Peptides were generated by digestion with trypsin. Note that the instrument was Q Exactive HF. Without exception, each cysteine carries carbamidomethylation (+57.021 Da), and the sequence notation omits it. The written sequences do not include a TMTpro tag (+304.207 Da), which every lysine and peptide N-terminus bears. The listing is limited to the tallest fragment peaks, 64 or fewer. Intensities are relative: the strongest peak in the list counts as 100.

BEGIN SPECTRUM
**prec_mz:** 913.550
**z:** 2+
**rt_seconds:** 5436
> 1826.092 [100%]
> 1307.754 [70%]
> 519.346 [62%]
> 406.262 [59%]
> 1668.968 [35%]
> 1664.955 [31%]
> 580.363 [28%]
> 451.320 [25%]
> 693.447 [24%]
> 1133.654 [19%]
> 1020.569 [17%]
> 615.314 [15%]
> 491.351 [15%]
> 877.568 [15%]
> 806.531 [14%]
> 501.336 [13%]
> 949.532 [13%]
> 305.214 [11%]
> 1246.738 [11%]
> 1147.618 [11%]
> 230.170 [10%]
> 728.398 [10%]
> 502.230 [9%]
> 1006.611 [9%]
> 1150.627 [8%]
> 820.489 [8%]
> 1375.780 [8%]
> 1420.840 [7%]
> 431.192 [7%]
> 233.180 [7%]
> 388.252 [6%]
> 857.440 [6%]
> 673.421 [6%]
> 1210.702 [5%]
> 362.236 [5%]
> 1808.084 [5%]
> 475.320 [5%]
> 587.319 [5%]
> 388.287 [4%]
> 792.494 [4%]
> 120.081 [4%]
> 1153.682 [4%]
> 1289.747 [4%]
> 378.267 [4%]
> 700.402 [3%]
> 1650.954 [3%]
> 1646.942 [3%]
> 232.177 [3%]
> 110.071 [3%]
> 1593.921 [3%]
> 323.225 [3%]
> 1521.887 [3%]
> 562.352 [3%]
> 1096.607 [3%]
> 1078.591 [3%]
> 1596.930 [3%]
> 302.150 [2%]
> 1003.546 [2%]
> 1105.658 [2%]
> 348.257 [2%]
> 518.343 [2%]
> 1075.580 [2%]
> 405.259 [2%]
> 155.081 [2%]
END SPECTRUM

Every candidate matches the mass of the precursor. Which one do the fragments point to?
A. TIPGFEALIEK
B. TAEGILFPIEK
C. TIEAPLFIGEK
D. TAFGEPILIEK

Choice A (TIPGFEALIEK).

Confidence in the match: 0.99
Ion assignments:
- 120.081: immonium F
- 155.081: PG internal
- 302.150: PGF internal
- 305.214: tag ion
- 378.267: a1
- 406.262: b1
- 431.192: PGFE internal
- 451.320: y1
- 491.351: a2
- 501.336: b2-H2O
- 502.230: PGFEA internal
- 519.346: b2
- 562.352: y2-H2O
- 580.363: y2
- 615.314: PGFEAL internal
- 673.421: b4
- 693.447: y3
- 792.494: a5
- 806.531: y4
- 820.489: b5
- 877.568: y5
- 949.532: b6
- 1006.611: y6
- 1020.569: b7
- 1105.658: a8
- 1133.654: b8
- 1153.682: y7
- 1210.702: y8
- 1246.738: b9
- 1289.747: y9-H2O
- 1307.754: y9
- 1375.780: b10
- 1420.840: y10
- 1826.092: precursor